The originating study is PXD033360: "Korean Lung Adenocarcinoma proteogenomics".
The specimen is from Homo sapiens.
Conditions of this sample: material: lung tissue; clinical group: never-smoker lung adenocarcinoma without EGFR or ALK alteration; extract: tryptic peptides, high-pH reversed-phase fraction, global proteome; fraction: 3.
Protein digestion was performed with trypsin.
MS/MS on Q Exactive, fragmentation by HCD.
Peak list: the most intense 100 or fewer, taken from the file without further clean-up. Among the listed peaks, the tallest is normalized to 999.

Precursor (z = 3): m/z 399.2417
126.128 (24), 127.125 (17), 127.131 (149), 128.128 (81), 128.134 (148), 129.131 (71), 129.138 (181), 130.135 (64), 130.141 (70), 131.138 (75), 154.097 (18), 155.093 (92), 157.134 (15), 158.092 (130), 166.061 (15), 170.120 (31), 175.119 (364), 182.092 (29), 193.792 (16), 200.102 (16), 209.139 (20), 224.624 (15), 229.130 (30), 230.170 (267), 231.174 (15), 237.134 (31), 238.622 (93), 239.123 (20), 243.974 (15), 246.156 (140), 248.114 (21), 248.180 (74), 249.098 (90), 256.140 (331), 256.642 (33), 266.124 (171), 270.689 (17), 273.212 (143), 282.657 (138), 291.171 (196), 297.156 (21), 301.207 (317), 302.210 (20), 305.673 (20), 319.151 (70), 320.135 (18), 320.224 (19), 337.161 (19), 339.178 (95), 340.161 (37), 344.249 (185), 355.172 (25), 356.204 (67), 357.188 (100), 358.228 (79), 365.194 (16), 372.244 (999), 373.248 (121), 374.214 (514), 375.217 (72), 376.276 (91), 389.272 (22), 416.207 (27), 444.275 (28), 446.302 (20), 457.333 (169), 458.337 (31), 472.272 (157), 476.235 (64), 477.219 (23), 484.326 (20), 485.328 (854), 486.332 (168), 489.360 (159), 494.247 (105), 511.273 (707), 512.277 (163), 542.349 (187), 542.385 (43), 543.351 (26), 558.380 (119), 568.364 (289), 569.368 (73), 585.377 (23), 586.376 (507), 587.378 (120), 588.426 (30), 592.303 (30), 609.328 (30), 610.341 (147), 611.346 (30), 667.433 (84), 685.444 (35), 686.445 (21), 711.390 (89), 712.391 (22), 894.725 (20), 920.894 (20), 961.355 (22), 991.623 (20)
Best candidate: (tmt)-AALTVHQAR (99%)
Formula: C49[13C]4H91N16[15N]O14 | Precursor mass error: -0.3 ppm | Share of listed intensity explained: 79% | Bonds covered: 8 of 8 | Source protein: RUS family member 1 (RUSF1, Q96GQ5) | Precursor neutral mass: 1194.703 Da | Order taken from the database: none
Fragment ions: 126.128 = reporter ion, 127.125 = reporter ion, 127.131 = reporter ion, 128.128 = reporter ion, 128.134 = reporter ion, 129.131 = reporter ion, 129.138 = reporter ion, 130.135 = reporter ion, 130.141 = reporter ion, 131.138 = reporter ion, 158.092 = y1-NH3+, 175.119 = y1+, 200.102 = int(QA), 209.139 = int(VH-CO), 229.130 = y2-NH3+, 230.170 = whole tag, 231.174 = whole tag 13C, 237.134 = int(VH), 246.156 = y2+, 256.140 = y4++, 256.642 = y4++ 13C, 266.124 = int(HQ), 273.212 = a1+, 301.207 = b1+, 302.210 = b1+ 13C, 305.673 = y5++, 337.161 = int(HQA), 344.249 = a2+, 356.204 = y3-H2O+, 357.188 = y3-NH3+, 365.194 = int(VHQ), 372.244 = b2+, 373.248 = b2+ 13C, 374.214 = y3+, 375.217 = y3+ 13C, 457.333 = a3+, 458.337 = a3+ 13C, 485.328 = b3+, 486.332 = b3+ 13C, 494.247 = y4-NH3+, 511.273 = y4+, 512.277 = y4+ 13C, 558.380 = a4+, 568.364 = b4-H2O+, 569.368 = b4-H2O+ 13C, 586.376 = b4+, 587.378 = b4+ 13C, 610.341 = y5+, 611.346 = y5+ 13C, 667.433 = b5-H2O+, 685.444 = b5+, 686.445 = b5+ 13C, 711.390 = y6+, 712.391 = y6+ 13C